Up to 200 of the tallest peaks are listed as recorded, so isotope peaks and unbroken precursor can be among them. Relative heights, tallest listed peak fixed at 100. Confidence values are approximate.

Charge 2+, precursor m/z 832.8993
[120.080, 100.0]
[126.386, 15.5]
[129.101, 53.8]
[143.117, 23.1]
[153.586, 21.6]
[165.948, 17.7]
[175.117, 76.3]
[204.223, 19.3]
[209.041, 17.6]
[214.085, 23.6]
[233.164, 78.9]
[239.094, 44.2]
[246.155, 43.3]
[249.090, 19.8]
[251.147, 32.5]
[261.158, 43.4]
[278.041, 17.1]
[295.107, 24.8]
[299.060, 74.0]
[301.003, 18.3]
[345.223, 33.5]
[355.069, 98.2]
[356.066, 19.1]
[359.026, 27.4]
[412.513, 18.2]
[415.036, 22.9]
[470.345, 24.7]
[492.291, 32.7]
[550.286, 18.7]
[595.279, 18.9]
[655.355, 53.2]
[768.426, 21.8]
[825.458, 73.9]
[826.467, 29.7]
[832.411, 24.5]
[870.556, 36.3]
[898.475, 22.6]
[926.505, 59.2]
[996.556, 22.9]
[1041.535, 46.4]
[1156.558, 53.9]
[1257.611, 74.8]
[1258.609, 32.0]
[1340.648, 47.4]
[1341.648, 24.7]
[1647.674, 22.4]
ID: LFM(+15.99)TDDTGLYFVAR
Reliability: 99%
Runners-up: none found
Calculated monoisotopic mass: 1663.7916 Da
Share of listed intensity explained: 55%
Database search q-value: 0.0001
Protein: Uncharacterized protein (NITMOv2_0519, A0A0K2G7Q4)
Position in protein: 109-122
Fragment matches:
120.080,imm(F)
175.117,y1
233.164,a2
246.155,y2
249.090,int M(+15.99)T
261.158,b2
295.107,int FM(+15.99)
345.223,y3
492.291,y4
655.355,y5
825.458,y7
826.467,y7 13C
926.505,y8
1041.535,y9
1156.558,y10
1257.611,y11
1258.609,y11 13C
1340.648,y12-CH4SO
1341.648,y12-CH4SO 13C

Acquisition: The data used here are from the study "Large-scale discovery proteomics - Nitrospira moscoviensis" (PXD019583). Source species: Nitrospira moscoviensis. Recorded for this sample: run type: fraction series; strain: M-1; genome: NZ_CP011801.1; material: cells; medium: NOB mineral salts medium with nitrite; setting: membrane bioreactor, steady state; extract: soluble protein fraction, high pH reversed-phase fractionated; fraction: high pH fraction 7. Cleavage enzyme: trypsin. Measurements were performed with Q Exactive as the instrument.